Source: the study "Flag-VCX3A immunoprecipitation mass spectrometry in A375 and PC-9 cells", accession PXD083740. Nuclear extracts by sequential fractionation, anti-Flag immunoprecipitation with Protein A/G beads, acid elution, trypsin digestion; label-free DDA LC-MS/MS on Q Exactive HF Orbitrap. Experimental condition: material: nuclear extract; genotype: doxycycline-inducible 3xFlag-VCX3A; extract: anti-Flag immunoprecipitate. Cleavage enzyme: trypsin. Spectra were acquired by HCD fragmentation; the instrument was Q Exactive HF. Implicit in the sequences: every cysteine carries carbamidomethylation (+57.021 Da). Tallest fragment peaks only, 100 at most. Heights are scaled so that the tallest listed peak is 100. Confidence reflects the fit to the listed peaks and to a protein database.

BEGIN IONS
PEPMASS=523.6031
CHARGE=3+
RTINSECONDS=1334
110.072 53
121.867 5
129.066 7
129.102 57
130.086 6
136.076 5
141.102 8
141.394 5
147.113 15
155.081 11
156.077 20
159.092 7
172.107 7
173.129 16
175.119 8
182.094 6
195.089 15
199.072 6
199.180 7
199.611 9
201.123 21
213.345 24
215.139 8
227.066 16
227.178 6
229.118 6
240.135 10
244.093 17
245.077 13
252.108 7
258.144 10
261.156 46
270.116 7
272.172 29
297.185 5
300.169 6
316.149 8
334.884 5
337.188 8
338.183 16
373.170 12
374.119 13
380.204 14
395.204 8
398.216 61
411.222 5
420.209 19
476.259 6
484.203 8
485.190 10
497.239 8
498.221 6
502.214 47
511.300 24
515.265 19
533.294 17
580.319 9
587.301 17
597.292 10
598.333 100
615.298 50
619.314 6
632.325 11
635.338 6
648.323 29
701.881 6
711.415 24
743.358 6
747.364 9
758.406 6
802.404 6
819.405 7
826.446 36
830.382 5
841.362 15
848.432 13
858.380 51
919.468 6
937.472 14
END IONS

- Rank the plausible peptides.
  - KEDEIQDISLHGGK 99%

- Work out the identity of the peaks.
  110.07 immonium H; 129.10 y1-H2O; 130.09 y1-NH3; 147.11 y1; 173.13 internal IS-CO; 195.09 internal HG; 199.61 y4(2+); 201.12 internal IS; 227.07 internal ED-H2O; 229.12 internal DI; 240.14 b2-H2O; 244.09 internal QD; 245.08 internal ED; 252.11 internal HGG; 258.14 b2; 261.16 y3; 316.15 internal DIS; 338.18 internal SLH; 373.17 b3; 374.12 internal EDE; 380.20 y4-H2O; 395.20 internal SLHG; 398.22 y4; 484.20 b4-H2O; 485.19 b4-NH3; 502.21 b4; 511.30 y5; 580.32 y6-H2O; 587.30 a5; 597.29 b5-H2O; 598.33 y6; 615.30 b5; 711.42 y7; 743.36 b6; 826.45 y8; 841.36 b7-NH3; 858.38 b7; 937.47 y9-NH3